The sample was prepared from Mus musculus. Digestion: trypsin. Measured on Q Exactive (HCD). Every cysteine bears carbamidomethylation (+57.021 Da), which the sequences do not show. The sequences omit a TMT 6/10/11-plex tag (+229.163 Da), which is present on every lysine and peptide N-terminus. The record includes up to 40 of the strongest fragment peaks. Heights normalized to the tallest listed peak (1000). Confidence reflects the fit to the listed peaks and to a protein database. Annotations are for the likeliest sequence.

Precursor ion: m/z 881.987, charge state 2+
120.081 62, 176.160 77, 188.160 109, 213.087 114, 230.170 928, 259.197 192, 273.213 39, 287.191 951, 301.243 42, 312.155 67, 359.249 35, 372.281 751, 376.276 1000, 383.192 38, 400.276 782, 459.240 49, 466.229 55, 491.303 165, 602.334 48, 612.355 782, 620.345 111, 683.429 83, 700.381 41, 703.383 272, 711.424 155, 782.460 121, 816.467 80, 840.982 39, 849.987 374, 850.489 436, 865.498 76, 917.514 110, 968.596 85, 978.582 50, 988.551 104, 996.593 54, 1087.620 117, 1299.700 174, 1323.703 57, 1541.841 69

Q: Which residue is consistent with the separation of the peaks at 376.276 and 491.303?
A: gap=115.027; residue=aspartate (D); residue mass=115.027

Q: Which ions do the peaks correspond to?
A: 376.276 (y1+) | 491.303 (y2+) | 620.345 (y3+) | 287.191 (b1+) | 400.276 (b2+) | 612.355 (b4+) | 711.424 (b5+) | 782.460 (b6+) | 996.593 (b8+) | 359.249 (y1-NH3+) | 602.334 (y3-H2O+) | 703.383 (y4-CH4SO+) | 816.467 (y5-CH4SO+) | 917.514 (y6-CH4SO+) | 988.551 (y7-CH4SO+) | 1087.620 (y8-CH4SO+) | 1299.700 (y10-CH4SO+) | 865.498 (b7-H2O+) | 978.582 (b8-H2O+) | 1323.703 (b11-CH4SO+) | 259.197 (a1+) | 372.281 (a2+) | 683.429 (a5+) | 968.596 (a8+) | 849.987 (parent-CH4SO++) | 213.087 (int. PD) | 312.155 (int. PDV) | 383.192 (int. PDVA) | 230.170 (cleaved tag) | 850.489 (parent-CH4SO++ 13C)

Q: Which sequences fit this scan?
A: GLPDVATIM(+15.99)EDK
Match confidence: 99%

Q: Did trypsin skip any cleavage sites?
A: The peptide contains none.